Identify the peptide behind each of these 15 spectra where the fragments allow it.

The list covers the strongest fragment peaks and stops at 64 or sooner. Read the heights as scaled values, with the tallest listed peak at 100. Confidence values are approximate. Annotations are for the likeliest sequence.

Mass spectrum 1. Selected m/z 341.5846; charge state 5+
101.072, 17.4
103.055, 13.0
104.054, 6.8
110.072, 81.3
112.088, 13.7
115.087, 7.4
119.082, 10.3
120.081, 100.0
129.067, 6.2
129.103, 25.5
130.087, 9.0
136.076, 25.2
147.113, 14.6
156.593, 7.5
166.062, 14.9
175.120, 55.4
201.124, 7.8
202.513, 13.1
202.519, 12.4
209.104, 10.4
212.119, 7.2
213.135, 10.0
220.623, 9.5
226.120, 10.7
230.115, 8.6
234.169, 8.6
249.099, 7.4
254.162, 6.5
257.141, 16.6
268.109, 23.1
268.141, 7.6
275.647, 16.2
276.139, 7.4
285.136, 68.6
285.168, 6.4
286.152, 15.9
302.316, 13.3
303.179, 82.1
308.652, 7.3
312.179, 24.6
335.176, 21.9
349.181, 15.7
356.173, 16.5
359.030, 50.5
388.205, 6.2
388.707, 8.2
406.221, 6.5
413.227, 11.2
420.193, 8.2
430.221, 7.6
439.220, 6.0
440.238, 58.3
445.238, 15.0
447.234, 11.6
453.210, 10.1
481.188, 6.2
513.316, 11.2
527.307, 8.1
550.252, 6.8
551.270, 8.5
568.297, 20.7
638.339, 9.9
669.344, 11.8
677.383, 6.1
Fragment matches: none
Best hit: unidentified

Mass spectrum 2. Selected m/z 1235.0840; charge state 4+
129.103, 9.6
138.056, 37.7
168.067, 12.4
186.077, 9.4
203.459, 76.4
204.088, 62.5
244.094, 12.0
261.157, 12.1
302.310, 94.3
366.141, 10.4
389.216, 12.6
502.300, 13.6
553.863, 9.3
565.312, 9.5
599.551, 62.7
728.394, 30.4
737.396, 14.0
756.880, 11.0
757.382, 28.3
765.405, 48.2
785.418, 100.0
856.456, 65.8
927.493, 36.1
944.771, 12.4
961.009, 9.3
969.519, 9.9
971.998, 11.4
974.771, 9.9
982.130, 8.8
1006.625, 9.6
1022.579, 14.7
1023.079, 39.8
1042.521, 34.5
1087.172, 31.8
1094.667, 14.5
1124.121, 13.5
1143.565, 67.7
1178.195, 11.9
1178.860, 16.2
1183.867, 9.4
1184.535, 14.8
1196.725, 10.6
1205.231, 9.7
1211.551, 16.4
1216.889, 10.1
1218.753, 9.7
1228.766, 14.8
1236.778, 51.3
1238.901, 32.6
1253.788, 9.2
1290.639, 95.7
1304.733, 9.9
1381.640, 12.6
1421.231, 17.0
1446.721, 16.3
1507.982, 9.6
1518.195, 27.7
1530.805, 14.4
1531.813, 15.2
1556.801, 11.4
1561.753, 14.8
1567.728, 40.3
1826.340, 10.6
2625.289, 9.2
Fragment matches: none
Best hit: none found

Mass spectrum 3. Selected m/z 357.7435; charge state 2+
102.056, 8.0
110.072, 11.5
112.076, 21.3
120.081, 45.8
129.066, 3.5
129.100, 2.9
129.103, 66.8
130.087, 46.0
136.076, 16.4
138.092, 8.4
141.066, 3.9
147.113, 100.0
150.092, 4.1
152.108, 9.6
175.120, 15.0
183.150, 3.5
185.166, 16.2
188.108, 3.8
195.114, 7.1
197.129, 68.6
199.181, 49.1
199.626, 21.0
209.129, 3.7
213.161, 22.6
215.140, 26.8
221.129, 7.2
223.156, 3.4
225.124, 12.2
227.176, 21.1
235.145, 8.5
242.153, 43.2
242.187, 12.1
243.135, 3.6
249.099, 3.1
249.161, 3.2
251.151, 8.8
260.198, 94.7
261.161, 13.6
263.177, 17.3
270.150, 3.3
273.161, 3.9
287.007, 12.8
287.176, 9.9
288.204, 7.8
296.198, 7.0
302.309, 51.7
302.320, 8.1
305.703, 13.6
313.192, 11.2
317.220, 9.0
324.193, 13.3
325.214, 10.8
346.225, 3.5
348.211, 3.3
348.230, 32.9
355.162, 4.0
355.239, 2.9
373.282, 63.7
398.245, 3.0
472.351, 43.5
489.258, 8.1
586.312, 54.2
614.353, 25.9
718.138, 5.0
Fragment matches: none
Best hit: no confident match

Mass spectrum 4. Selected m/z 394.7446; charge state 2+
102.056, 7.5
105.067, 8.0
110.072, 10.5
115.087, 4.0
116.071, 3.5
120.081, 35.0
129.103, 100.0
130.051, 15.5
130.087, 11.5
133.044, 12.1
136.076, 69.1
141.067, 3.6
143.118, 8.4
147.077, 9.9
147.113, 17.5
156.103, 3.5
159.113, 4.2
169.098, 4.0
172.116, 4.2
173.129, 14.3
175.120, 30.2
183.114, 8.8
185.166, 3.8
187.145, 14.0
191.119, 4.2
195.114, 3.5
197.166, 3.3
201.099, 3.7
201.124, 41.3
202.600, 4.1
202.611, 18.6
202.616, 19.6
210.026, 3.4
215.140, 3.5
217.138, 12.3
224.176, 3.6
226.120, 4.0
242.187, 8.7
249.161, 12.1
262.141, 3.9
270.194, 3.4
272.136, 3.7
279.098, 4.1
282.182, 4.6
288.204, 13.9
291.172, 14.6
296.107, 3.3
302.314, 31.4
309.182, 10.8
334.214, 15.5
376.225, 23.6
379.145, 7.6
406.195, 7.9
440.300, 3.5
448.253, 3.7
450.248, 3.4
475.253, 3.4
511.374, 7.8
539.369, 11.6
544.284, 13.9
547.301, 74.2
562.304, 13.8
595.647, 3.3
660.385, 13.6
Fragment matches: none
Best hit: unidentified

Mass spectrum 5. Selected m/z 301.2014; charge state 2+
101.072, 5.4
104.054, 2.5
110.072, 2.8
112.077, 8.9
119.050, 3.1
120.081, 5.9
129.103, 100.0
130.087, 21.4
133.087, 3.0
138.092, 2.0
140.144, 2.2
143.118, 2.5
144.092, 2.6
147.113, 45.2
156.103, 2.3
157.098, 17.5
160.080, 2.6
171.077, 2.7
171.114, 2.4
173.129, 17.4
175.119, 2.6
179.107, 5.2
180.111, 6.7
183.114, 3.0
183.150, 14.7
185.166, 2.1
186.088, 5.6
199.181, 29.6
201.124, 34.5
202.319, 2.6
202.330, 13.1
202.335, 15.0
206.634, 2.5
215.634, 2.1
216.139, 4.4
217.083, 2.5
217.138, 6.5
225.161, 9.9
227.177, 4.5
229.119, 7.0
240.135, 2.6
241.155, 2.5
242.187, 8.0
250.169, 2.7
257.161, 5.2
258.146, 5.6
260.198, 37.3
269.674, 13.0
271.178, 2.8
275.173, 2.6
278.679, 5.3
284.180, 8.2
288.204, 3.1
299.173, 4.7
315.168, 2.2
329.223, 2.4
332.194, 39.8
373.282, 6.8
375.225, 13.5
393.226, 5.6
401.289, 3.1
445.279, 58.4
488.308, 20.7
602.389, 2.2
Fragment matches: none
Best hit: unknown

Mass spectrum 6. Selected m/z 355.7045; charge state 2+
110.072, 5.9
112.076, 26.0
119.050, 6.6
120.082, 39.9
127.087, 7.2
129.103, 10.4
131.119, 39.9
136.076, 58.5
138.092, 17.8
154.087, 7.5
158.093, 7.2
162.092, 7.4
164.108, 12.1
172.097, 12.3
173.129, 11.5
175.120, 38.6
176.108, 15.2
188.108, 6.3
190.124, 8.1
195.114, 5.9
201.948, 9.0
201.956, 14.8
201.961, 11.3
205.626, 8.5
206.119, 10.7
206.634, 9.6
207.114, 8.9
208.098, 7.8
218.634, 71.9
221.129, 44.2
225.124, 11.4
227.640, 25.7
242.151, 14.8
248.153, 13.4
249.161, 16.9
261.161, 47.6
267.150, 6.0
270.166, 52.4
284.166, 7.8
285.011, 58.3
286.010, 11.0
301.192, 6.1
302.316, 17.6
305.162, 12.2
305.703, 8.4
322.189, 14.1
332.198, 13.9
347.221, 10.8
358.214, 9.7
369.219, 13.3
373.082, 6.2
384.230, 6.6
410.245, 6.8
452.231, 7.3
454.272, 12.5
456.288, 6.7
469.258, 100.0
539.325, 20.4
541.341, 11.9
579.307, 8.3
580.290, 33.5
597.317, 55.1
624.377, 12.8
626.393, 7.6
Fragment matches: none
Best hit: no confident match

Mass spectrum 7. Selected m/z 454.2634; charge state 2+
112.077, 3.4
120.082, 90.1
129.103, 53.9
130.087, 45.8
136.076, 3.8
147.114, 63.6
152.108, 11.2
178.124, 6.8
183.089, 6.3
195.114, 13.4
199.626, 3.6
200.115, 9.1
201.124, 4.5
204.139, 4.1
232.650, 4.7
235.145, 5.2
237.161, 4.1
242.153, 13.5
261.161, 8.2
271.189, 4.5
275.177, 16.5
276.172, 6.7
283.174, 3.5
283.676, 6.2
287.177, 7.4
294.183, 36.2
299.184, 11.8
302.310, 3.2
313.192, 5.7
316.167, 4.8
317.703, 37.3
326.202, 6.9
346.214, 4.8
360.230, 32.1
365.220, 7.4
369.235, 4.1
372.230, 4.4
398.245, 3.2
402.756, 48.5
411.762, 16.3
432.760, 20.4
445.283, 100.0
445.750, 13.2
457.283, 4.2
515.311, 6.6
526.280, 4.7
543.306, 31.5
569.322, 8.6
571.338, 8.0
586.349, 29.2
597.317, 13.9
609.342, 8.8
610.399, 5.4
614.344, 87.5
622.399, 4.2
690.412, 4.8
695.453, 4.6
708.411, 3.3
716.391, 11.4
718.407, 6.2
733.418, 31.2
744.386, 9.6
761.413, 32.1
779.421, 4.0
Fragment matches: none
Best hit: unknown

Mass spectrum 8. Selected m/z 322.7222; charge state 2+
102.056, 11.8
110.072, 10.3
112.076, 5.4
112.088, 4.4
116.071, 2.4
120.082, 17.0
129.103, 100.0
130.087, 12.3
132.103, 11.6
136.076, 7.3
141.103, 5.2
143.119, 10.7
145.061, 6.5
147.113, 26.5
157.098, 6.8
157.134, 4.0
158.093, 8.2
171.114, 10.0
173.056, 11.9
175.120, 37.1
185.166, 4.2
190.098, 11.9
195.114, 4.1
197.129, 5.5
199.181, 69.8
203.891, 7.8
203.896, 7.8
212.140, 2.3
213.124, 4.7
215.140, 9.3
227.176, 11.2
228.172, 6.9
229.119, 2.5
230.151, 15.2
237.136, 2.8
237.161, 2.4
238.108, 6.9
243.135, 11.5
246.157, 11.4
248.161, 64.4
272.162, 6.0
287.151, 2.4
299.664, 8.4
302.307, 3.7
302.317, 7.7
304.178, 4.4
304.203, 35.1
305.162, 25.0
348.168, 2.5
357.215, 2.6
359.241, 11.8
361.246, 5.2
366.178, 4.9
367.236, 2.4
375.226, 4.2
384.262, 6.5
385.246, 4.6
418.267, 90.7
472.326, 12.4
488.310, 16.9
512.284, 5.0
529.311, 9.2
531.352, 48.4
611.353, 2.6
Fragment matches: none
Best hit: none found

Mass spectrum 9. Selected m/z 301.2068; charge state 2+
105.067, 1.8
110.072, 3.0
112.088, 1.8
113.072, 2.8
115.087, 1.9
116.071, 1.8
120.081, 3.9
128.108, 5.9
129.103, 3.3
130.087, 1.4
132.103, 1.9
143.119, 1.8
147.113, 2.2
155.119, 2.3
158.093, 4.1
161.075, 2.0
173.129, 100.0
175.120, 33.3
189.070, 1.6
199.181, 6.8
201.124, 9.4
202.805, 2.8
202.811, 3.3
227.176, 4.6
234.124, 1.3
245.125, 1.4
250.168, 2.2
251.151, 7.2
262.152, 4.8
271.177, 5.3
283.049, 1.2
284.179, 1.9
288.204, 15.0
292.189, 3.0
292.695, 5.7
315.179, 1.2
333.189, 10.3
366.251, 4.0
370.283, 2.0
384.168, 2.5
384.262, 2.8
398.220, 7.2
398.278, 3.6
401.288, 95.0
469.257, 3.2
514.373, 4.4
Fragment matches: none
Best hit: not identified

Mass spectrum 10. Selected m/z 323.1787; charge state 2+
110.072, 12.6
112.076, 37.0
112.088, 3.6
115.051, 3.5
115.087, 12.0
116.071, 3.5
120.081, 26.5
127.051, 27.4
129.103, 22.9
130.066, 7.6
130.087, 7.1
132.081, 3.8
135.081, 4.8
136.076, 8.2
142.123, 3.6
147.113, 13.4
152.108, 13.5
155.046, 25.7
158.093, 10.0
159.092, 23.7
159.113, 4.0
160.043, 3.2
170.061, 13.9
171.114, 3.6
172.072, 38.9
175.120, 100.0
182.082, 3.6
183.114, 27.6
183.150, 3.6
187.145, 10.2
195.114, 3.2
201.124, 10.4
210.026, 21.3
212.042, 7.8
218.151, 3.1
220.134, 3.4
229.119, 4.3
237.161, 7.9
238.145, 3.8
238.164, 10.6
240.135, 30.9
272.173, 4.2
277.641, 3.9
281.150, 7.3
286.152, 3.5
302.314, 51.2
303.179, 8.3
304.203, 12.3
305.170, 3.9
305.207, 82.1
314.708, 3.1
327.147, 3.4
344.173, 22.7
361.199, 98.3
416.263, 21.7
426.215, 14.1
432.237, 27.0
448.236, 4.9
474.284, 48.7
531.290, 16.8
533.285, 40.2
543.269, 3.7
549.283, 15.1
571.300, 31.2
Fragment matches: none
Best hit: unassigned

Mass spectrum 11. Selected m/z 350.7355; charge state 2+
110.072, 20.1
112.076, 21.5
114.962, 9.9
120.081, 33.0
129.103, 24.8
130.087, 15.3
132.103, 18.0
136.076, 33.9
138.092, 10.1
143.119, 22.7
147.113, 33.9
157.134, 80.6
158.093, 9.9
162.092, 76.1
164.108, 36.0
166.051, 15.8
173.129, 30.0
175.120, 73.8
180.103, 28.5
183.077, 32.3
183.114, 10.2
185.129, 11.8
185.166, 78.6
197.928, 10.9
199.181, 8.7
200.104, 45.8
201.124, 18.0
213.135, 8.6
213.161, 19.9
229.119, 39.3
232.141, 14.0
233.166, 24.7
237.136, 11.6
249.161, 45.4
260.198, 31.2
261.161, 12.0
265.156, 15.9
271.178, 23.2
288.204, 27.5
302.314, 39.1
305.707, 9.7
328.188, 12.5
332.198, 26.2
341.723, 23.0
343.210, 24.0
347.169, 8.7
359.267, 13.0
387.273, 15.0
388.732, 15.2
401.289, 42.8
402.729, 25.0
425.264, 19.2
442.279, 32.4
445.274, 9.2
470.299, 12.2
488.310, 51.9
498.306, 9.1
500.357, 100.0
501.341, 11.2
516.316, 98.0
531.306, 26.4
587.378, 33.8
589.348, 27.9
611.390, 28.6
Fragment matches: none
Best hit: no peptide assigned

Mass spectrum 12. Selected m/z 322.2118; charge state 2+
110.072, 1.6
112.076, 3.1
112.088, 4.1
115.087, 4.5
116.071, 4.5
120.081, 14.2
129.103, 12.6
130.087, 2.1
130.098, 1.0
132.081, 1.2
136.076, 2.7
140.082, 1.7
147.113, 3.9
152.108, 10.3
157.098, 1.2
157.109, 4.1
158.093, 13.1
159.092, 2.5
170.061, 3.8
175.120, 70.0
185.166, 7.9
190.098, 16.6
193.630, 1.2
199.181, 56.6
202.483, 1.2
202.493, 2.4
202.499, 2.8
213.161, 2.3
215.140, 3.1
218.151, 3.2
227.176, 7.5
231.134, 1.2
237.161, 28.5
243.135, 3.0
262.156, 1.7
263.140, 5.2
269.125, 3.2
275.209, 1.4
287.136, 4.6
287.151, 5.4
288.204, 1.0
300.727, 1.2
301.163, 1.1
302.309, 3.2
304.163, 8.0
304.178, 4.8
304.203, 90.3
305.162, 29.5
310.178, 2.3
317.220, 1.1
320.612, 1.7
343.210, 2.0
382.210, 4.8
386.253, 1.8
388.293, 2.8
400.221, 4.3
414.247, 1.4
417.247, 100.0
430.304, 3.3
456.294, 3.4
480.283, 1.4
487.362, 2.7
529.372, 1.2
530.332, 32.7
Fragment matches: none
Best hit: unassigned

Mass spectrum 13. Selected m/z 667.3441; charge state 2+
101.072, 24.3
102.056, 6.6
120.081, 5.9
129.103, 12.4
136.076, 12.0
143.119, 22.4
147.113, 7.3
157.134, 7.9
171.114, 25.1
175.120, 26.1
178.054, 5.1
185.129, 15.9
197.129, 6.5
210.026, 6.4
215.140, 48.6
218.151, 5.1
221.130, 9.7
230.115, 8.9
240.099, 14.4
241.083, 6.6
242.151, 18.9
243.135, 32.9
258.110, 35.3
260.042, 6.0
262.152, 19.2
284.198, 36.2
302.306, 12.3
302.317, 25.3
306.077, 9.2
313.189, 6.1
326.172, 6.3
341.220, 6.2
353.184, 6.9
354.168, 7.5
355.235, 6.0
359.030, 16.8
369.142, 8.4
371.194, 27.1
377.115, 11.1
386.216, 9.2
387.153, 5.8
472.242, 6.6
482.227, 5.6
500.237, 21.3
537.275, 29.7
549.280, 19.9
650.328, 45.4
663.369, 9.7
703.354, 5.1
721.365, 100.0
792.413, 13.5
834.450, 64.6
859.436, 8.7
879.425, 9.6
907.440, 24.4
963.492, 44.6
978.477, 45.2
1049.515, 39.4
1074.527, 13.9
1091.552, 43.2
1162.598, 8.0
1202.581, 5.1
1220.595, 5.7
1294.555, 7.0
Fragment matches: none
Best hit: no reliable match

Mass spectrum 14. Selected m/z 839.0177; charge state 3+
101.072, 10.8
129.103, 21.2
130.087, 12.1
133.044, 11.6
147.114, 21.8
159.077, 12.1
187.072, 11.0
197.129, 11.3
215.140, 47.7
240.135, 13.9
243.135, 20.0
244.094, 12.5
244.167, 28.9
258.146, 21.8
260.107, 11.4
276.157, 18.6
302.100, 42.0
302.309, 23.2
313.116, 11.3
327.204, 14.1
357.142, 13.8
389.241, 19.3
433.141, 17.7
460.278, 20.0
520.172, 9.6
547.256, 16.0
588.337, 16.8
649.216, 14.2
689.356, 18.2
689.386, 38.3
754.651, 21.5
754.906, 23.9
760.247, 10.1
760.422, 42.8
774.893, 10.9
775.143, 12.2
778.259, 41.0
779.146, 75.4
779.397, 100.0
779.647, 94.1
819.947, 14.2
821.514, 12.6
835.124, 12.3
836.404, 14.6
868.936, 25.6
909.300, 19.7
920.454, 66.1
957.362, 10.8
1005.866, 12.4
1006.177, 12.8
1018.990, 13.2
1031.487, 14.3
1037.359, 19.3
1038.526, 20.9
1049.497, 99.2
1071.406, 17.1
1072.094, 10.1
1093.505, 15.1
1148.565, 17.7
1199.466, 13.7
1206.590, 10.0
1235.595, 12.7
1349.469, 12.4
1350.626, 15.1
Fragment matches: none
Best hit: no reliable match

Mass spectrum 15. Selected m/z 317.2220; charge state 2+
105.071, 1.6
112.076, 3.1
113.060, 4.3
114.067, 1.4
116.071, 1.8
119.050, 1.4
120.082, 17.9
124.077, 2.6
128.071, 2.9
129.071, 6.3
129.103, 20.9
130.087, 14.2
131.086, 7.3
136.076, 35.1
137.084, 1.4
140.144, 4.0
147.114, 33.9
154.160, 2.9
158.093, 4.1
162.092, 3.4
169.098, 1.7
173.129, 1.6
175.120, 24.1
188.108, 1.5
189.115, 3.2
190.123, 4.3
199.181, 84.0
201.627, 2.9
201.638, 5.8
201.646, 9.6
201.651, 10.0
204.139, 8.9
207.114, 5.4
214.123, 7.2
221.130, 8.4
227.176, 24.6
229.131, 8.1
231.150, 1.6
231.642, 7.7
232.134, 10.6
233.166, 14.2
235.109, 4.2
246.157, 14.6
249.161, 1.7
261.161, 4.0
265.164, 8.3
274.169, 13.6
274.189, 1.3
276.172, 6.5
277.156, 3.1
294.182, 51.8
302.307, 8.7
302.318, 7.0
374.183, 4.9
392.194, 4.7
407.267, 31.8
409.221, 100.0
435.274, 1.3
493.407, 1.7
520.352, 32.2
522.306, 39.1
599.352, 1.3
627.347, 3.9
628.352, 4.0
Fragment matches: none
Best hit: unknown

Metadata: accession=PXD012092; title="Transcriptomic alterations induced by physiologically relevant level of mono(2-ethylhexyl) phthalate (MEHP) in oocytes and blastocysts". This sample is of Bos taurus origin. The study tests whether a physiologically relevant residual level of MEHP (20 nM) during in vitro maturation of bovine oocytes alters the oocytes and the blastocysts derived from them. The oocytes were matured with or without MEHP for 22 h, and a feasibility proteomic comparison was made on pools of 200 mature oocytes per group (control and MEHP). Experimental condition: material: in vitro matured oocytes (pool of 200). The proteins underwent trypsin digestion. These spectra were measured on Q Exactive.